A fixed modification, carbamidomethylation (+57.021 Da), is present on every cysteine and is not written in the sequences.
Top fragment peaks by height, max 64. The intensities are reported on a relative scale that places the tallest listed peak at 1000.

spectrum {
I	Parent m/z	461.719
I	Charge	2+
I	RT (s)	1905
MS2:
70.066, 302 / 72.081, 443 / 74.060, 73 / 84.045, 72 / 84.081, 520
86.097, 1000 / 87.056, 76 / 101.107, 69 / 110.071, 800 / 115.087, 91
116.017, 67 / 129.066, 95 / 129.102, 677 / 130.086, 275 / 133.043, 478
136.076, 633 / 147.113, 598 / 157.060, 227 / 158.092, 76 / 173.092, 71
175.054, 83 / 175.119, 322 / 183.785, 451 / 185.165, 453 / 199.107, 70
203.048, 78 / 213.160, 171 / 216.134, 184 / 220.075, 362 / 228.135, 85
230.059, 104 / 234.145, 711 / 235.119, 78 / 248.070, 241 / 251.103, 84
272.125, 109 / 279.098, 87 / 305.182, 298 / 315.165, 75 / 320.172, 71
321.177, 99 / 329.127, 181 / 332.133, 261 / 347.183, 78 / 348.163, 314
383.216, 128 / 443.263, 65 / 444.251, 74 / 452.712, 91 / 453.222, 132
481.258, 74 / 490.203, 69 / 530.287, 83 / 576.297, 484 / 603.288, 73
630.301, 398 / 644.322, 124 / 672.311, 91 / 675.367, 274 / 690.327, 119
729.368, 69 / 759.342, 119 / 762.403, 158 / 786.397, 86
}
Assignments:
y1: 147.113
y2: 234.145
y3: 305.182
y6: 576.297
y7: 675.367
y8: 762.403
b2: 248.070
y1-H2O: 129.102
y1-NH3: 130.086
y2-H2O: 216.134
y5-H2O: 443.263
b2-H2O: 230.059
b3-H2O: 329.127
a1: 133.043
a2: 220.075
precursor-H2O²⁺: 452.712
internal-GVA: 228.135
internal-VN(+0.98)G: 272.125
internal-GVAS: 315.165
immonium V: 72.081
immonium K-NH3: 84.081
immonium K: 101.107
Leading candidate: CSVN(+0.98)GVASK (0.99)
Intensity explained: 45%
Source protein: Methylcrotonoyl-CoA carboxylase subunit alpha, mitochondrial (MCCC1, Q96RQ3)
Location: 600-608
Precursor neutral mass: 921.423 Da
Order not shown by the fragments: N4-V6

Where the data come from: The sample was sourced from Homo sapiens. Recorded for this sample: material: high-grade serous ovarian tumour tissue; clinical group: high-grade serous ovarian cancer. Peptides were generated by digestion with trypsin. How were the ions fragmented? By HCD.